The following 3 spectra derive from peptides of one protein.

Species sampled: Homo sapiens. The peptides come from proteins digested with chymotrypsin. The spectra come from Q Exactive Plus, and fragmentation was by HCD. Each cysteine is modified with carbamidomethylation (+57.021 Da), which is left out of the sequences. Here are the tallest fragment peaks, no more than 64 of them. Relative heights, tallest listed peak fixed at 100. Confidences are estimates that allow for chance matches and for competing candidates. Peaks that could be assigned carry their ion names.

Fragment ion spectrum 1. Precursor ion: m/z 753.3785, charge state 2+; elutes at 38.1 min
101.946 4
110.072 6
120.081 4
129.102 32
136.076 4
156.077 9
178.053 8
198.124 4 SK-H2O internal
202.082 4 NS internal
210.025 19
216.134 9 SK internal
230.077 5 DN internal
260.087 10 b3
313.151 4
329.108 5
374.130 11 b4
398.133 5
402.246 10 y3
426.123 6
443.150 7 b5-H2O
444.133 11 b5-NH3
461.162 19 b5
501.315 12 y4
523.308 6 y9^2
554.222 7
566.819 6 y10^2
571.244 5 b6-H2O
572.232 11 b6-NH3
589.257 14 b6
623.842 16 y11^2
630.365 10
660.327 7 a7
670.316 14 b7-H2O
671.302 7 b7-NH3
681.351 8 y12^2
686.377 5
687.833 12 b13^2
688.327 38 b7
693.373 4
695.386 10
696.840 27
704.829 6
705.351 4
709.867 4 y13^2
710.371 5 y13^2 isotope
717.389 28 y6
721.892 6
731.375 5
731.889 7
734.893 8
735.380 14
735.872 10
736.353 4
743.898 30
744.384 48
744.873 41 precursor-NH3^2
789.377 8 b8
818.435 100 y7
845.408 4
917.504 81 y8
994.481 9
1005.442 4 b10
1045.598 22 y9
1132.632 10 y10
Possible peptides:
* SGDNSKVTSEVNRL (prob. 0.99)

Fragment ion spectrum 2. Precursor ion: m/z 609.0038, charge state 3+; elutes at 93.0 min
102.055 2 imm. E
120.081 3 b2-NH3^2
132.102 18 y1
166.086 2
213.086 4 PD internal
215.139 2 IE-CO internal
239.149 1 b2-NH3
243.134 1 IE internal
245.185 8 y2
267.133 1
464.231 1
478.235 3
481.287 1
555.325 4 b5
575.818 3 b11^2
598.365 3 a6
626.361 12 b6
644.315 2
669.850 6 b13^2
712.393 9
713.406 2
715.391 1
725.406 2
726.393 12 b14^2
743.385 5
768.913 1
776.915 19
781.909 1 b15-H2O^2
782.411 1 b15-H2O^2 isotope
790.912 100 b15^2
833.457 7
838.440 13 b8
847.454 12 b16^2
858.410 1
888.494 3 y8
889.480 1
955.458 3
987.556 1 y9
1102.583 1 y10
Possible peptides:
* VREVAAPDVGRMGIEIL (prob. 0.99)

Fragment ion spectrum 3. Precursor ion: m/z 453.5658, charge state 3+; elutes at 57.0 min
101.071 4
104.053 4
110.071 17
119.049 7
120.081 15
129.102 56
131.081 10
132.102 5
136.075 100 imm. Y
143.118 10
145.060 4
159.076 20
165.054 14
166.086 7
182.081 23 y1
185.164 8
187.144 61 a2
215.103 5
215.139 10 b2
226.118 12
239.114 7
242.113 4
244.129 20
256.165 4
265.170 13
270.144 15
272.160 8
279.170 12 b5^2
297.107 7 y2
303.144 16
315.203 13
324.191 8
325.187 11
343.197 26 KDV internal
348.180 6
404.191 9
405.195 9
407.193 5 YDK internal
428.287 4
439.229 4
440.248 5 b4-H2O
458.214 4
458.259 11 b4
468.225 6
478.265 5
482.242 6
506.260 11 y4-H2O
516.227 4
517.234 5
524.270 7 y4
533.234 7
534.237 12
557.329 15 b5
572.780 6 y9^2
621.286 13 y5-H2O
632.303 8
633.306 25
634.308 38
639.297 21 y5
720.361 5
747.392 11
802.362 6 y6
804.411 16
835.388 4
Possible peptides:
* TIKDVYDKVDY (prob. 0.99)

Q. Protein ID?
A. Flotillin-2 (FLOT2, Q14254).

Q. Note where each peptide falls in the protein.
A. VREVAAPDVGRMGIEIL (134-150), TIKDVYDKVDY (153-163), SGDNSKVTSEVNRL (385-398).

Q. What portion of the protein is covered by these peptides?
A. 10% coverage, from 42 of 428 residues.